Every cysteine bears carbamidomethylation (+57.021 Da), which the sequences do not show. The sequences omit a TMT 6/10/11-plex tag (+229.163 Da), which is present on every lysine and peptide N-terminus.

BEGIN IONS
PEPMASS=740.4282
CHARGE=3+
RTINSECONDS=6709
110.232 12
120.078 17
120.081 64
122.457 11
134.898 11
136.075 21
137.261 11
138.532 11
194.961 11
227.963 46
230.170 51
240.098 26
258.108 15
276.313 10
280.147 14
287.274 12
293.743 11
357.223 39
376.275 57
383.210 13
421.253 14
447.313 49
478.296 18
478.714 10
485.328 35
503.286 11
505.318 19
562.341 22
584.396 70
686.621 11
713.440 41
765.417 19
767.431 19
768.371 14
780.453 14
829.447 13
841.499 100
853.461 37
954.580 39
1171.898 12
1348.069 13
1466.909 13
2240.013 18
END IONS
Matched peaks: 841.50 = b6, 584.40 = b4, 120.08 = imm(F), 376.28 = y1, 230.17 = intact tag, 447.31 = y2, 713.44 = b5, 954.58 = b7, 853.46 = y6, 485.33 = b3, 240.10 = int(EQ-H2O), 562.34 = y3, 258.11 = int(EQ)
Candidate: LAAVEQLLGEISGFDAK
Assignment confidence: near certain
Formula: C95[13C]8H169N21[15N]2O30
Calculated monoisotopic mass: 2218.2615 Da
Share of listed intensity explained: 57%
Cleavages seen: 9 of 16
Neutral mass: 2218.263 Da
Residues the ladder does not order: L1-A3, L8-I11, S12-F14

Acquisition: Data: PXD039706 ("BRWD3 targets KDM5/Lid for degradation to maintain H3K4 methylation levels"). Organism: Drosophila melanogaster. The sample: material: embryos; time: 18-24 h after egg laying; extract: anti-HA immunoprecipitation; mixed conditions: BRWD3-HA IP and Oregon-R control IP, 3 replicates each. Proteins were subjected to digestion with trypsin. Recorded with HCD fragmentation (instrument: Orbitrap Fusion).